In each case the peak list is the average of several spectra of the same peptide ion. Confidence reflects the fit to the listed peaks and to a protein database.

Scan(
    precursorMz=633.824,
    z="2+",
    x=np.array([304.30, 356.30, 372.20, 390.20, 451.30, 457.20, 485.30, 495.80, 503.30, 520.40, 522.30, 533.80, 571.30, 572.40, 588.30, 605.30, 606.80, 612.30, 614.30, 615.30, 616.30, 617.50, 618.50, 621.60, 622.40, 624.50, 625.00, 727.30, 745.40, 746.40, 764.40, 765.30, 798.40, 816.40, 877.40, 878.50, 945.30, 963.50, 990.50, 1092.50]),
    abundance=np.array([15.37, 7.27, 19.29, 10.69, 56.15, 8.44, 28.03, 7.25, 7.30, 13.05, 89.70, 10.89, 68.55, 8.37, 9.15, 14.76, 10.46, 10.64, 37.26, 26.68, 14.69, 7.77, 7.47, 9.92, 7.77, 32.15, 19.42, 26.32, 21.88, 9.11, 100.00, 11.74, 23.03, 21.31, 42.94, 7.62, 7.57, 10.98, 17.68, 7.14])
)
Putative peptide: EFLLELAM(+15.99)ER (99%)
Mods: oxidation on M8 | Monoisotopic mass: 1265.6326 Da | Protein match: SAGA complex/transcription factor TFIID complex subunit Taf9 (taf9, Q09869) | Protein positions: 93-102 | Taxon: Schizosaccharomyces pombe
Annotation:
m/z 304.30: y2
m/z 451.30: y3
m/z 522.30: y4
m/z 764.40: y6
m/z 877.40: y7
m/z 990.50: y8
m/z 495.80: y8++
m/z 390.20: b3
m/z 503.30: b4
m/z 745.40: b6
m/z 816.40: b7
m/z 963.50: b8
m/z 1092.50: b9
m/z 372.20: b3-H2O
m/z 485.30: b4-H2O
m/z 614.30: b5-H2O
m/z 798.40: b7-H2O
m/z 624.50: p-H2O++
m/z 765.30: y6 13C
m/z 878.50: y7 13C

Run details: Taxonomy: Schizosaccharomyces pombe. Note that fragmentation was by CID. Low-resolution MS/MS; allow 0.5 m/z on fragment masses.